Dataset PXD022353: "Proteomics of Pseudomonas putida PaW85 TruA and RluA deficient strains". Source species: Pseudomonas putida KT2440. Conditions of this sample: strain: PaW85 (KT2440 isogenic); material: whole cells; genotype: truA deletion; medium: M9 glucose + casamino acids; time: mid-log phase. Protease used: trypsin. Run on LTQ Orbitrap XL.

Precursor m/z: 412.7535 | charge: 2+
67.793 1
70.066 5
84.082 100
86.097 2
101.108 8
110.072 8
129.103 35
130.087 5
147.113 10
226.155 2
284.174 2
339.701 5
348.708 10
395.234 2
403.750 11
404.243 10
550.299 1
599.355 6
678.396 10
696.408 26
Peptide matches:
  KPTLTHK (firm)
Modifications: none; Theoretical neutral mass: 823.4916 Da; Intensity explained: 99%; Bond coverage: 4 of 6; Protein match: DUF1883 domain-containing protein (PP_3825, Q88GA0); Residues: 82-88; Observed mass: 823.492 Da; Order taken from the database: T3-T5
Fragment matches: 70.066 = immonium P; 84.082 = immonium K-NH3; 86.097 = immonium L/I; 101.108 = a1; 110.072 = immonium H; 129.103 = y1-H2O; 130.087 = y1-NH3; 147.113 = y1; 226.155 = b2; 284.174 = y2; 339.701 = b6^2; 348.708 = y6^2; 403.750 = parent-H2O^2; 404.243 = parent-NH3^2; 550.299 = int(PTLTH); 599.355 = y5; 678.396 = b6; 696.408 = y6